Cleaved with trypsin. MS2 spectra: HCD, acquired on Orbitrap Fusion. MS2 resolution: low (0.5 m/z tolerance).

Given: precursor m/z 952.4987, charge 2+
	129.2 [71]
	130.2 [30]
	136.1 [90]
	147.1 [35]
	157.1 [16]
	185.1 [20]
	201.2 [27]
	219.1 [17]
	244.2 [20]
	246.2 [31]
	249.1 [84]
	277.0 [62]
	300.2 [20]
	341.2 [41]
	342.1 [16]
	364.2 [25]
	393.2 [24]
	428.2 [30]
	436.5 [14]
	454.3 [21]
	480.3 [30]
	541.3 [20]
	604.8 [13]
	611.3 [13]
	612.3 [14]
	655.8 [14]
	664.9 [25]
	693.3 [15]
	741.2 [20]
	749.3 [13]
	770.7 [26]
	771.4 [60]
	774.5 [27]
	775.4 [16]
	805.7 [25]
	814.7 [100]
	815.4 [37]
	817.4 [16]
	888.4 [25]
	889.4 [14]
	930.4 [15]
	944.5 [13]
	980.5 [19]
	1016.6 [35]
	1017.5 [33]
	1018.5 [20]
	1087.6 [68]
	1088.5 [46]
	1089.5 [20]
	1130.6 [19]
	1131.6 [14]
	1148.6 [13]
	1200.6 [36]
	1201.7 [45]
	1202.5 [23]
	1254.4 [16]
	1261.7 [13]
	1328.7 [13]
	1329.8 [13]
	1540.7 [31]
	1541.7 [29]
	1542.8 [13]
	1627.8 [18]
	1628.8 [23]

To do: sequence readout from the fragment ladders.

For the precursor at m/z 952.4987 in charge state 2+, the neutral mass is 1902.983 Da.

y series, read from the C-terminus, beginning at water plus a proton (19.018):
y1 147.1: +128.1 = K/Q
y2 246.2: +99.1 = V
y3 393.2: +147.0 = F
y4 480.3: +87.1 = S
y5 611.3: +131.0 = M
y6 774.5: +163.2 = Y
y8 1016.6: +242.1 = perhaps E + L/I, or K/Q + N (order unknown)
y9 1087.6: +71.0 = A
y10 1200.6: +113.0 = L/I
y11 1328.7: +128.1 = K/Q
y13 1540.7: +212.0 = perhaps D + P, or L/I + V (order unknown)
y14 1627.8: +87.1 = S
From the last y ion to the whole peptide (MH+): 276.2 = perhaps E + F, or E + M(+15.99), or L/I + Y (order unknown)

b ions: N-terminus first, starting mass one proton (1.007):
b2 277.0: +276.0 = perhaps E + F, or E + M(+15.99), or L/I + Y (order unknown)
b3 364.2: +87.2 = S
b ion 817.4: +453.2 = a stretch of undetermined residues
b ion 888.4: +71.0 = A
b ion 1130.6: +242.2 = perhaps E + L/I, or K/Q + N (order unknown)

Sequence with mass gaps: {276.0}S{212.0}(K/Q)LA{242.2}YMSFV(K/Q). Each L may be isoleucine.

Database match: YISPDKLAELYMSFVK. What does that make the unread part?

YI accounts for the 276.0 gap (calc. 276.147).
PD accounts for the 212.0 gap (calc. 212.080).
EL accounts for the 242.2 gap (calc. 242.127).
Its calculated mass is 1902.980 Da, and the precursor gives 1902.983.

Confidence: 0.99
Peak identities:
129.2	y(1)-H2O
147.1	y(1)
246.2	y(2)
249.1	a(2)
277.0	b(2)
364.2	b(3)
393.2	y(3)
480.3	y(4)
611.3	y(5)
655.8	y(11)-H2O++
664.9	y(11)++
774.5	y(6)
775.4	y(6) M+1
814.7	y(14)++
817.4	b(7)
888.4	b(8)
889.4	b(8) M+1
944.5	precursor-NH3++
1016.6	y(8)
1087.6	y(9)
1088.5	y(9) M+1
1130.6	b(10)
1131.6	b(10) M+1
1200.6	y(10)
1328.7	y(11)
1329.8	y(11) M+1
1540.7	y(13)
1541.7	y(13) M+1
1627.8	y(14)